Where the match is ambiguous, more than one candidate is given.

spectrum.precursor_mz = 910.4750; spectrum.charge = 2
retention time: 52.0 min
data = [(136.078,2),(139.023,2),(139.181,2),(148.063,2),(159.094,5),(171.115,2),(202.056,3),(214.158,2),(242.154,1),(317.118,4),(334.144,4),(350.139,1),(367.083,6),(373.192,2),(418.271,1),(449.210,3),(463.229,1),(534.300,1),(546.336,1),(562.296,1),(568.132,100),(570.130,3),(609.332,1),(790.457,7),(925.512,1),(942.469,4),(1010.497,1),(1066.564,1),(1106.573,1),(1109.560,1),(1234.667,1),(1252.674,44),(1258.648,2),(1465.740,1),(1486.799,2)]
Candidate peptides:
* VAYDITSKPPATIEWE, 90%
Modifications: none
Formula: C84H126N18O27
Calculated monoisotopic mass: 1818.9040 Da
Precursor error: +17.3 ppm
Share of listed intensity explained: 12%
Protein's organism: Brochothrix thermosphacta
Measured neutral mass: 1818.935 Da
Order taken from the database: V1-A2, Y3-D4, T6-K8, P9-E14
What each peak is: 136.078 -> imm(Y), 148.063 -> y1, 159.094 -> imm(W), 171.115 -> b2, 334.144 -> y2, 449.210 -> b4, 534.300 -> a5, 562.296 -> b5, 942.469 -> y8, 1258.648 -> y11, 1486.799 -> b14
Probably co-isolated: QIIGADIVDVQTGEAYK, charge 2, m/z 910.49; its peaks: 242.154 -> b2, 925.512 -> b9, 1010.497 -> y9, 1109.560 -> y10, 1465.740 -> y14

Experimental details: Protease used: trypsin. Tandem mass spectra were obtained on Q Exactive HF-X by means of HCD fragmentation.